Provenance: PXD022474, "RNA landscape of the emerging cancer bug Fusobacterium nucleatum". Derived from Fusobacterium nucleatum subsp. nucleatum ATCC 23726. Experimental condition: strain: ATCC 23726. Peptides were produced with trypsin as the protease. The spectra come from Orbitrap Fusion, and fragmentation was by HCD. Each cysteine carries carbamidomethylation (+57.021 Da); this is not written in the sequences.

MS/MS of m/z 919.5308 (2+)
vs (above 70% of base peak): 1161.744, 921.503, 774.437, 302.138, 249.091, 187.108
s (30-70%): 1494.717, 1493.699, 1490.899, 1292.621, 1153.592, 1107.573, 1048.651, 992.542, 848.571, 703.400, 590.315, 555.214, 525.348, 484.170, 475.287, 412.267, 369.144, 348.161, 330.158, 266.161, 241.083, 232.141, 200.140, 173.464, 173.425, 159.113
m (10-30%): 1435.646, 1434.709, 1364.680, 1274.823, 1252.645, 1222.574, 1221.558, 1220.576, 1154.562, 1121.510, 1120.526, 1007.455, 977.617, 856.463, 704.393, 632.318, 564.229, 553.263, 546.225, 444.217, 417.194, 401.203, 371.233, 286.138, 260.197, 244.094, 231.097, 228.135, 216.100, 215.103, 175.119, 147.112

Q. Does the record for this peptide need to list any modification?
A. Yes, oxidation on M1.

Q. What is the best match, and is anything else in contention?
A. M(ox)TVSEIIAEPLIIHKK
Probability: 99%

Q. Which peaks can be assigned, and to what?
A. y1 147.11, b2 249.09, b3 348.16, y3 412.27, y4 525.35, b5-H2O 546.23, b5 564.23, y7 848.57, y8 977.62, y9 1048.65, y10 1161.74, y11 1274.82, y13 1490.90

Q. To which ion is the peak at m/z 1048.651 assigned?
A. That peak, m/z 1048.651, is y9: the last 9 residues (AEPLIIHKK), charge 1+.